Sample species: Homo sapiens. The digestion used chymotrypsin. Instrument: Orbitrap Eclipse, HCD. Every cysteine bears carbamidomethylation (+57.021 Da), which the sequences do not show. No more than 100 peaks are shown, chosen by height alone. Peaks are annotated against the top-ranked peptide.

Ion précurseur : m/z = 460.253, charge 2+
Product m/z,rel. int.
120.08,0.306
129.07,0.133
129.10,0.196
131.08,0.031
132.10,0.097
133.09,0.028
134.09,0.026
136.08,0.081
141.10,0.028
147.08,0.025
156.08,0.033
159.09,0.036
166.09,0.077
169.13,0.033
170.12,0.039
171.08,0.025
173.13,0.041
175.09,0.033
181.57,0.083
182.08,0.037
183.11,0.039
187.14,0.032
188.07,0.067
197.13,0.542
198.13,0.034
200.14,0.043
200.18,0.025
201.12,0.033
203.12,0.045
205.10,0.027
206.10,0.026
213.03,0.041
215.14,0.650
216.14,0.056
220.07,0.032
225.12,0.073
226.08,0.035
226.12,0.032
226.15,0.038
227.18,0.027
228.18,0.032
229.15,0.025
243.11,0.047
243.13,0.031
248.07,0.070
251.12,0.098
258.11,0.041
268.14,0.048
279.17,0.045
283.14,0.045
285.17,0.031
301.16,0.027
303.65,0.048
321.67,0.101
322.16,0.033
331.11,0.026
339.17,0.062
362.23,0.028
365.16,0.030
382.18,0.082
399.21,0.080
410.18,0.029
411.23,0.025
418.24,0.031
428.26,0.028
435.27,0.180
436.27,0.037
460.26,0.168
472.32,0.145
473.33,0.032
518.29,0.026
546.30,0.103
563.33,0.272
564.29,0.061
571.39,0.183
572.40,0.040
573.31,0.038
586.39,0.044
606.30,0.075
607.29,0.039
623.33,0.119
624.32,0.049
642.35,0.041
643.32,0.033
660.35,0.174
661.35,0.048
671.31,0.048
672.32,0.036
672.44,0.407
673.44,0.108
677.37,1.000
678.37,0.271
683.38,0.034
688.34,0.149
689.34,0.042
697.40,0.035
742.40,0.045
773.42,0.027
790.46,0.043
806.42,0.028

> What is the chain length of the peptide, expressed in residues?
Peptide length = 7 residues.

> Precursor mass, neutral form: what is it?
Multiplying (m/z − 1.00728) by 2 gives a neutral mass of 918.491 Da.

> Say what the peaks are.
y1+ +L (132.10), y2+ +F (279.17), y3+ +R (435.27), y4+ +Q (563.33), y5+ +N (677.37), y6+ +I (790.46), b2+ +EI (243.13), y3-NH3+ (418.24), y4-NH3+ (546.30), y5-NH3+ (660.35), b2-H2O+ (225.12), b3-H2O+ (339.17), b5-H2O+ (623.33), a2+ (215.14), internal-NQ (243.11), internal-QR (285.17), internal-NQR (399.21), imm. F (120.08), a2+ isotope (216.14), y3+ isotope (436.27), y5-NH3+ isotope (661.35), y5+ isotope (678.37)

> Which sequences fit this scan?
{"EINQRFL": "99%"}

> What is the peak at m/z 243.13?
The annotation at m/z 243.13 is b2+, which stands for the first 2 residues (EI), charge 1+.

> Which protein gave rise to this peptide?
Glycogen phosphorylase, muscle form (PYGM, P11217), residues 406 to 412 (other genes whose proteins hold it: 1).

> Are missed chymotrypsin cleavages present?
Missed cleavages: 1; C-terminal to F6.